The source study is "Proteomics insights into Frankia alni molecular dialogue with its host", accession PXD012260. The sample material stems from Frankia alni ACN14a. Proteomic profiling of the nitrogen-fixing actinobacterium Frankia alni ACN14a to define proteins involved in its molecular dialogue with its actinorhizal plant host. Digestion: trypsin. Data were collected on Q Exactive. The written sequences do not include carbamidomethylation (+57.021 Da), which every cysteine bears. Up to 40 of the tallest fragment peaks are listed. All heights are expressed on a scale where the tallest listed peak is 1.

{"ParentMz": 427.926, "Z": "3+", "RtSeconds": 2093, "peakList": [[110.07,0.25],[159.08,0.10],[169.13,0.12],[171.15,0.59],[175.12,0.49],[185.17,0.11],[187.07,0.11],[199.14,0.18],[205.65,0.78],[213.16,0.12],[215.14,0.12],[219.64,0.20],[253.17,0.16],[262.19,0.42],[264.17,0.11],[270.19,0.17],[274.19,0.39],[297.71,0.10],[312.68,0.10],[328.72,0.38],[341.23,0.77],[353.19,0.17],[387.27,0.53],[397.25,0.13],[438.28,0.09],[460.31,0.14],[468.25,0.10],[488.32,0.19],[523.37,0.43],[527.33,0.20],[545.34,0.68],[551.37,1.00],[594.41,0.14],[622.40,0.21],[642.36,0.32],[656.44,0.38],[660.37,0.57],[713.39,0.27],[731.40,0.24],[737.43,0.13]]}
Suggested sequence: IRAPLADGTLVR (99%)
PTMs: none | Theoretical neutral mass: 1280.7565 Da | Bond coverage: 10 of 11 | Species: Frankia alni
What each peak is: 175.12 -> y1+, 274.19 -> y2+, 387.27 -> y3+, 488.32 -> y4+, 545.34 -> y5+, 660.37 -> y6+, 731.40 -> y7+, 270.19 -> b2+, 341.23 -> b3+, 438.28 -> b4+, 219.64 -> b4++, 551.37 -> b5+, 622.40 -> b6+, 737.43 -> b7+, 527.33 -> y5-H2O+, 264.17 -> y5-H2O++, 642.36 -> y6-H2O+, 713.39 -> y7-H2O+, 253.17 -> b2-NH3+, 523.37 -> a5+, 594.41 -> a6+, 159.08 -> GT internal, 185.17 -> LV-CO internal, 187.07 -> AD internal, 213.16 -> LV internal, 215.14 -> TL internal